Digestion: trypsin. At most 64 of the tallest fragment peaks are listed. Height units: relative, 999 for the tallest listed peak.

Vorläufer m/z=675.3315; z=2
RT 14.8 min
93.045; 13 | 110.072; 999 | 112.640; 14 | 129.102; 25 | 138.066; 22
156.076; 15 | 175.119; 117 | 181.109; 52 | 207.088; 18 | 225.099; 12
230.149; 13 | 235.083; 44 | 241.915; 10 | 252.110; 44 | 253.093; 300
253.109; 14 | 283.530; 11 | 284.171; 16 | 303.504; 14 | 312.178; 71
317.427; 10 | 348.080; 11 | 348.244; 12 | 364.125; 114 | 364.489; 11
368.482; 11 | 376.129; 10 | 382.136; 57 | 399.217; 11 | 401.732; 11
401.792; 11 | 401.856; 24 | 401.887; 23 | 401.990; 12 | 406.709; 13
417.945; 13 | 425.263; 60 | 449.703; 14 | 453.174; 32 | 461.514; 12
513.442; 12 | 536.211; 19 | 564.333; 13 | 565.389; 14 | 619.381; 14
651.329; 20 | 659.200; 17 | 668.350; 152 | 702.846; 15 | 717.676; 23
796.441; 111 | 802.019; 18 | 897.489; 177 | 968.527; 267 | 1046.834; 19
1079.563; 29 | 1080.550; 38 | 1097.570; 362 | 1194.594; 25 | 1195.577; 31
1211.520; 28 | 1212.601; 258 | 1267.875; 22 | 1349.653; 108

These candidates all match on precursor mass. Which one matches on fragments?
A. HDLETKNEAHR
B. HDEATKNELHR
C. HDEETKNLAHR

Selected: B, HDEATKNELHR.

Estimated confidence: 0.99
Identified fragments: 110.072 [imm(H)] | 175.119 [y1] | 225.099 [a2] | 230.149 [int. TK] | 235.083 [b2-H2O] | 253.093 [b2] | 312.178 [y2] | 364.125 [b3-H2O] | 382.136 [b3] | 425.263 [y3] | 453.174 [b4] | 536.211 [b5-H2O] | 668.350 [y5] | 796.441 [y6] | 897.489 [y7] | 968.527 [y8] | 1079.563 [y9-H2O] | 1080.550 [y9-NH3] | 1097.570 [y9] | 1194.594 [y10-H2O] | 1195.577 [y10-NH3] | 1212.601 [y10] | 1349.653 [prec]